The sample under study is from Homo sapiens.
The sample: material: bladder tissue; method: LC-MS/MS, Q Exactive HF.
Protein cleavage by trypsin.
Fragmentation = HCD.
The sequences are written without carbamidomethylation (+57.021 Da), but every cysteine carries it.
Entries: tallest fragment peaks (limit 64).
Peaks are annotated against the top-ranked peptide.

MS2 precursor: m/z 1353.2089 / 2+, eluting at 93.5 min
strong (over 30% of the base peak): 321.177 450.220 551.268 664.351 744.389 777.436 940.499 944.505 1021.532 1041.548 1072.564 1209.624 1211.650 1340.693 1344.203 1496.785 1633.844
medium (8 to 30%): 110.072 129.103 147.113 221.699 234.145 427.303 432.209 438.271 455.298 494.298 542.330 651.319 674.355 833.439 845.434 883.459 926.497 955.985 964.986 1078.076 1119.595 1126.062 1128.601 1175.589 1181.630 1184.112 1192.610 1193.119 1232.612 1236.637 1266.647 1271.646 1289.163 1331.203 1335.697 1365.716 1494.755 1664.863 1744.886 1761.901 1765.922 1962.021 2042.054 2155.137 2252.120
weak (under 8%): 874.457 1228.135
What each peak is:
147.113	y1
234.145	y2
321.177	y3
450.220	y4
551.268	y5
664.351	y6
777.436	y7
940.499	y8
1041.548	y9
1211.650	y11
1340.693	y12
1496.785	y14
1633.844	y15
1761.901	y16
1962.021	y18
1126.062	y21 2+
1175.589	y22 2+
1232.612	y23 2+
1289.163	y24 2+
455.298	b4
542.330	b5
744.389	b7
845.434	b8
944.505	b9
1072.564	b10
1209.624	b11
1266.647	b12
1365.716	b13
1494.755	b14
1664.863	b16
1765.922	b17
883.459	b17 2+
964.986	b18 2+
2042.054	b19
1021.532	b19 2+
2155.137	b20
1078.076	b20 2+
1128.601	b21 2+
1193.119	b22 2+
1236.637	b23 2+
129.103	y1-H2O
432.209	y4-H2O
1744.886	y16-NH3
438.271	b4-NH3
926.497	b9-H2O
674.355	b13-H2O 2+
874.457	b17-H2O 2+
955.985	b18-H2O 2+
1119.595	b21-H2O 2+
1184.112	b22-H2O 2+
1271.646	b24-NH3 2+
427.303	a4
1181.630	a11
1344.203	prec-H2O 2+
110.072	imm H
Candidate peptides:
1) KLNVSSDTVQHGVEGLTYLLTESSK (0.99)
Molecular formula: C117H193N31O42
Theoretical neutral mass: 2704.3919 Da
Precursor mass error: +4.2 ppm
Intensity explained: 94%
Bonds covered: 22 of 24
Observed mass: 2704.403 Da